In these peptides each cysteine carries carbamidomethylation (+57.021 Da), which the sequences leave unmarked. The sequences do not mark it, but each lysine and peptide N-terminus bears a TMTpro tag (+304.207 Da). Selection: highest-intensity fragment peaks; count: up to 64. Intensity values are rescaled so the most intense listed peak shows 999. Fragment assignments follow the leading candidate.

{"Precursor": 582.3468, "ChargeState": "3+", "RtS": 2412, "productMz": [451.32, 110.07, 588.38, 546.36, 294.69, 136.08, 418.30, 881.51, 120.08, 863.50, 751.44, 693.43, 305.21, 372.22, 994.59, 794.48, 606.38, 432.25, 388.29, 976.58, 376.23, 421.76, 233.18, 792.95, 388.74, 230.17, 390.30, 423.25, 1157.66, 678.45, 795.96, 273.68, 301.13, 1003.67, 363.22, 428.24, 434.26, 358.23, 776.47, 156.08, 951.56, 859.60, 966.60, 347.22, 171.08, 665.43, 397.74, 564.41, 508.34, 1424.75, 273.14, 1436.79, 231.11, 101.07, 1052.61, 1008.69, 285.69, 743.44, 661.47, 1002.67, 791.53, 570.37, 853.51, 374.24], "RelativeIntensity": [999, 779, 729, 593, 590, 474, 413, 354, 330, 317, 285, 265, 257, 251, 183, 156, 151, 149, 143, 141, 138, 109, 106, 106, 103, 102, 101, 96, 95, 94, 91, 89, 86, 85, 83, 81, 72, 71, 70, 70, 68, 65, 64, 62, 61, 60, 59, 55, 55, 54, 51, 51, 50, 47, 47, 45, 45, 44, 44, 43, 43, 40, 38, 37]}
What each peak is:
451.32 → y1+ +K
588.38 → y2+ +H
294.69 → y2++
751.44 → y3+ +Y
376.23 → y3++
951.56 → y5+ +SL
1052.61 → y6+ +T
418.30 → b1+ +I
546.36 → b2+ +Q
693.43 → b3+ +F
794.48 → b4+ +T
881.51 → b5+ +S
994.59 → b6+ +L
1157.66 → b7+ +Y
570.37 → y2-H2O+
776.47 → b4-H2O+
863.50 → b5-H2O+
976.58 → b6-H2O+
390.30 → a1+
665.43 → a3+
853.51 → a5+
966.60 → a6+
273.14 → int(YH-CO)
301.13 → int(YH)
101.07 → Q immonium
110.07 → H immonium
120.08 → F immonium
136.08 → Y immonium
305.21 → cleaved tag
Proposed peptide: IQFTSLYHK (prob. 99%)
Mods: only the fixed ones; Chemical formula: C70[13C]14H131N15[15N]4O20; Share of listed intensity explained: 73%; Protein match: Forkhead box protein K1 (FOXK1, P85037); Species: Homo sapiens; Stretches of unproven order: none

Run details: Sample origin: Homo sapiens. Sample details: material: cells; health: childhood B cell precursor acute lymphoblastic leukemia; extract: soluble protein after heat treatment; fraction: 57. Proteins were proteolysed with trypsin. Spectra were recorded on Q Exactive HF using HCD fragmentation.